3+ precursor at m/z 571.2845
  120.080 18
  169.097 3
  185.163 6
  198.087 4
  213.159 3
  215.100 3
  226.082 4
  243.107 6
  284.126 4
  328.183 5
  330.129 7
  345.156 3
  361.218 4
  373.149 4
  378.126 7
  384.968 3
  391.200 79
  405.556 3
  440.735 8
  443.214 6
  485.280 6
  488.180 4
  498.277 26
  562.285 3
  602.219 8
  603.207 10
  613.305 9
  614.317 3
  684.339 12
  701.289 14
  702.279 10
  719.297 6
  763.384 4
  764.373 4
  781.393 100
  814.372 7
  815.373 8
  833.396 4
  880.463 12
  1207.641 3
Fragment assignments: 120.08 is imm F | 169.10 is int(PA) | 185.16 is int(VL-CO) | 213.16 is int(VL) | 215.10 is int(DV) | 226.08 is b2-NH3 | 243.11 is b2 | 284.13 is int(PAD) | 328.18 is int(DVL) | 330.13 is int(DDV) | 361.22 is y3 | 373.15 is b3-NH3 | 378.13 is int(FDD) | 391.20 is y7++ | 440.74 is y8++ | 443.21 is int(DDVL) | 488.18 is b4-NH3 | 498.28 is y4 | 602.22 is b5-H2O | 603.21 is b5-NH3 | 613.31 is y5 | 684.34 is y6 | 701.29 is b6-H2O | 702.28 is b6-NH3 | 719.30 is b6 | 763.38 is y7-H2O | 764.37 is y7-NH3 | 781.39 is y7 | 814.37 is b7-H2O | 815.37 is b7-H2O M+1 | 880.46 is y8 | 1207.64 is y11
Interpretation: QNFDDVLVPADHVSR
Chance of being right: 99%
Mods: none
Chemical formula: C74H114N22O25
Calculated monoisotopic mass: 1710.8325 Da
Intensity explained: 93%
Bonds covered: 9 of 14
Observed mass: 1710.832 Da
Stretches of unproven order: Q1-N2, F3-D4, D5-V6, V13-R15

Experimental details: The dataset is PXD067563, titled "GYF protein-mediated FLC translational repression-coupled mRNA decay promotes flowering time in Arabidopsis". The material is from Arabidopsis thaliana. The digesting enzyme was trypsin. Note that the data were acquired on Orbitrap Eclipse with HCD fragmentation.